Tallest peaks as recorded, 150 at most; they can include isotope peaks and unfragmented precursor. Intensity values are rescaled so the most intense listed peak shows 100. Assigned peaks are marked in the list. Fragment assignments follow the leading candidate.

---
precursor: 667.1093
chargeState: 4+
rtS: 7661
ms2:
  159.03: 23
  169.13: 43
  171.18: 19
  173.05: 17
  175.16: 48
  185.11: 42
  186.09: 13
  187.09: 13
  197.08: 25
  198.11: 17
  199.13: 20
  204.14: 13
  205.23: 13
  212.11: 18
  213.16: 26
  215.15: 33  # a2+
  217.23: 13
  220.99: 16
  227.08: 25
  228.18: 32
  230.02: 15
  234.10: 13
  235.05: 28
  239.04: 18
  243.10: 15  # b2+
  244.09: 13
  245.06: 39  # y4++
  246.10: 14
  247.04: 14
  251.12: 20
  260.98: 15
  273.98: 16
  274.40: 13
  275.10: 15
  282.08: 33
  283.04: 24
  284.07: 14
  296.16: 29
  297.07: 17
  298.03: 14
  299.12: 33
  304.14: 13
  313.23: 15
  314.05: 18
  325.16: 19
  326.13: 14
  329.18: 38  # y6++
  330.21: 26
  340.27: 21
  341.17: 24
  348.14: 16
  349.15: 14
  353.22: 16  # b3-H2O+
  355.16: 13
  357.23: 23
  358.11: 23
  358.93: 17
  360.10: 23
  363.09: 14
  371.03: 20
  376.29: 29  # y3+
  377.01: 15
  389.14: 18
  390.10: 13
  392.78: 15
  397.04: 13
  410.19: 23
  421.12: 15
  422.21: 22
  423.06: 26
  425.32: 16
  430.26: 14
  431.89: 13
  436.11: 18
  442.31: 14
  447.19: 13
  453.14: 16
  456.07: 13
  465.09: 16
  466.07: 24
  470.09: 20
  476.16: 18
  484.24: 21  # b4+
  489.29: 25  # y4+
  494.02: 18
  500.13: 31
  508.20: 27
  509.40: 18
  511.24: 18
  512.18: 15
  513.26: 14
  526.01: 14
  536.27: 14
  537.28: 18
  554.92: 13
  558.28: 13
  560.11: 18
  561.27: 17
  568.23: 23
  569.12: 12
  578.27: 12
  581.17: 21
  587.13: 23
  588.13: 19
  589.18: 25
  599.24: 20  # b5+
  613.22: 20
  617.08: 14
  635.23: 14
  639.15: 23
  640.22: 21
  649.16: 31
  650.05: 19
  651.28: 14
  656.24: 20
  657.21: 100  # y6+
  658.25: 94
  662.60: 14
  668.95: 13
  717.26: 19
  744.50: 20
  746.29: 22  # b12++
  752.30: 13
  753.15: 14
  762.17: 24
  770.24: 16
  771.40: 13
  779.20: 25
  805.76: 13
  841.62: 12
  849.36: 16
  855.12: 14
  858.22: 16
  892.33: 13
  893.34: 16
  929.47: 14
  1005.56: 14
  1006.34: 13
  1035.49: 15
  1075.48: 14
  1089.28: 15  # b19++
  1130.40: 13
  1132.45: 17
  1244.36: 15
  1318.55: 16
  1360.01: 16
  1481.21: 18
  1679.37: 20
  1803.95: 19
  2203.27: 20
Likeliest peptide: ELKLDYELKPM[+15.9949]DFSGIIPALQTK (almost certain)
Mods: oxidation on M11
Elemental formula: C122H197N27O37S
Monoisotopic mass: 2664.4084 Da
Error: -0.1 ppm
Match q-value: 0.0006
Source protein: Glutamine-binding periplasmic protein (glnH, P0AEQ5)
Position in protein: 60-82
Taxon: Escherichia coli
Precursor neutral mass: 2664.408 Da

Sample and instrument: The biological material was derived from Escherichia coli. Sample conditions: material: cells. The proteins had been digested by trypsin. Instrument | Orbitrap Fusion Lumos. MS2 resolution: low (0.5 m/z tolerance).